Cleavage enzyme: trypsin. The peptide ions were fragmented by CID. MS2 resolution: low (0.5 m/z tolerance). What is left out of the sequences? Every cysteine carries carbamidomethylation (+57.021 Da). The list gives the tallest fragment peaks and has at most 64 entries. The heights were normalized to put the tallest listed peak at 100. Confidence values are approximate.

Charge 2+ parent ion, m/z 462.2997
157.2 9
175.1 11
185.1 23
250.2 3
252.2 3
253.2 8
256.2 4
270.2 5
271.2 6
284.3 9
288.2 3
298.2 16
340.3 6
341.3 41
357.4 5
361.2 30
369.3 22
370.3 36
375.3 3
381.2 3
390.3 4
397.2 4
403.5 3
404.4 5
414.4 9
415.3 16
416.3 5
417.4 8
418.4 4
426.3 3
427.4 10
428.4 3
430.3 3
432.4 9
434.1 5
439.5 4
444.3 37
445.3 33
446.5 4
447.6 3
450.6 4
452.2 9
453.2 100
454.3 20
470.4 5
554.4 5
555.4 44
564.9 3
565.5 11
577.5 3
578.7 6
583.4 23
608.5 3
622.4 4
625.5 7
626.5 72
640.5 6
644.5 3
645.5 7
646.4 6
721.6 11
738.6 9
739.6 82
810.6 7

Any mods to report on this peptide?
Yes. On the peptide: a heavy SILAC label on R9.

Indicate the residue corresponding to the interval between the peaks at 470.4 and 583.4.
The step is 113.0; leucine or isoleucine (L/I) has residue mass 113.1 and matches it.

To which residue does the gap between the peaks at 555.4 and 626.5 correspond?
That is a gap of 71.1, so it matches alanine (A) (residue mass 71.0).

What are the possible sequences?
LAIATLGVR[Label:13C(6)15N(4)]
How sure: very high
Alternatives: none

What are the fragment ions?
a2 at 157.2; y1 or b2 at 185.1; a3 at 270.2; y2 at 284.3; b3 at 298.2; y3 at 341.3; b4 at 369.3; y7^2 at 370.3; parent-18^2 at 453.2; y4 at 454.3; b5 at 470.4; y5 at 555.4; b6-18 at 565.5; b6 at 583.4; y6-18 at 608.5; b7-18 at 622.4; y6 at 626.5; b7 at 640.5; b8-18 or y7-18 at 721.6; y7 at 739.6; y8 at 810.6

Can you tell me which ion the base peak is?
The peak at m/z 453.2 is the ion parent-18^2, which here means the whole peptide after loss of water.

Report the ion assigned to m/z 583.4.
The ion observed at m/z 583.4 is b6. It represents the first 6 residues (LAIATL), charge 1+.